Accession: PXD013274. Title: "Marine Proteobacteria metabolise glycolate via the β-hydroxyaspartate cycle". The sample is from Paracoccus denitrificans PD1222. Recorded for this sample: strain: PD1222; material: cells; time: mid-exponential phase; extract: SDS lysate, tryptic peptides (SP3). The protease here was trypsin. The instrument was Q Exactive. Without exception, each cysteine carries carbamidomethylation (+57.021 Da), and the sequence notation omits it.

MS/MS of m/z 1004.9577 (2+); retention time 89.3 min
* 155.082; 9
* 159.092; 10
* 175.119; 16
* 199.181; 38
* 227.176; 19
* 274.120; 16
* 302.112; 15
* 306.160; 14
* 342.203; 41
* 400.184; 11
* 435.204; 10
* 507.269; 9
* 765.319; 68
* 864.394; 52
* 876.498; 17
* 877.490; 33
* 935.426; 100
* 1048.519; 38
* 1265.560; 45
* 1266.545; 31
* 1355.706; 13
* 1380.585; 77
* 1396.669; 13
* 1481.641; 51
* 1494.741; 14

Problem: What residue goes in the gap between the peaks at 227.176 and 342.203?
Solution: The spacing of 115.027 matches aspartate (D), whose residue mass is 115.027.

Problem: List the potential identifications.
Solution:
- LLDWTDGCIAVTNDEMR - high, 99%

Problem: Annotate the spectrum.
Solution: {"y8": 935.426, "y12": 1380.585, "y6": 765.319, "y7": 864.394, "y13": 1481.641, "y11": 1265.560, "b3": 342.203, "a2": 199.181, "y9": 1048.519, "b2": 227.176, "int CI": 274.120, "y1": 175.119, "int DW": 302.112, "y2": 306.160, "y3": 435.204, "immonium W": 159.092}

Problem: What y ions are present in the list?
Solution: y1, y2, y3, y6, y7, y8, y9, y11, y12 and y13.

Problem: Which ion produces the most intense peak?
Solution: m/z 935.426 is identified as y8, representing the last 8 residues (AVTNDEMR), charge 1+.

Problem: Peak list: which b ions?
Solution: b2 and b3.

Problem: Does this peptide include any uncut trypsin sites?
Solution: Missed cleavages: none.